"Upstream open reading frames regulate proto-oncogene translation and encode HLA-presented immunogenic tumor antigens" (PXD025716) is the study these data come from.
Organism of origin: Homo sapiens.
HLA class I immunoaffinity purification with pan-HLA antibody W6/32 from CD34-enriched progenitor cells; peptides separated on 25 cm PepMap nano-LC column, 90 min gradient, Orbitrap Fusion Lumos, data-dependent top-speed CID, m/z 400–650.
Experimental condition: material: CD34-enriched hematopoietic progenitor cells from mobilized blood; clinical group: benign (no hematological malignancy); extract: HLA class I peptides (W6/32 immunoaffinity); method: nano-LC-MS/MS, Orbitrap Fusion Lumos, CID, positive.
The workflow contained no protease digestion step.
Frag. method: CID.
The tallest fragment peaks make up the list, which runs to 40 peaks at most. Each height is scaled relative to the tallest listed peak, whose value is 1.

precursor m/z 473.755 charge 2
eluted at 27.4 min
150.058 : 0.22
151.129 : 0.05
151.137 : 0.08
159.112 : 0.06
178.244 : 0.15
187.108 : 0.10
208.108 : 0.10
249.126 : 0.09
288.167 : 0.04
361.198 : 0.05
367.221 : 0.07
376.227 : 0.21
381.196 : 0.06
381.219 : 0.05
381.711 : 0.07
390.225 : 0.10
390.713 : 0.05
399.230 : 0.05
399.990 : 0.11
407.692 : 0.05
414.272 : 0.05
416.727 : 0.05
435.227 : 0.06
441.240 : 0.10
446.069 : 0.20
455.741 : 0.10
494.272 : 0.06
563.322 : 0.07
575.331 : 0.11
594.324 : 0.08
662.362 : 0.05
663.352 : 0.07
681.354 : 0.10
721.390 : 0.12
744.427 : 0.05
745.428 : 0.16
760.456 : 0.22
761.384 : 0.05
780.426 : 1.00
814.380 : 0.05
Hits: {"QPSAKVSVM": "99%"}
Theoretical neutral mass: 945.4954 Da; Cleavages seen: 5 of 8; Organism: Homo sapiens; Precursor neutral mass: 945.495 Da
Assigned peaks:
150.058  y1
159.112  VS-CO internal
187.108  VS internal
208.108  b2-H2O
249.126  y2
361.198  y7 2+
390.225  b8-H2O 2+
390.713  b8-NH3 2+
399.230  b8 2+
414.272  KVSV internal
435.227  y4
494.272  b5-H2O
563.322  y5
594.324  b6-NH3
681.354  b7-NH3
721.390  y7
780.426  b8-NH3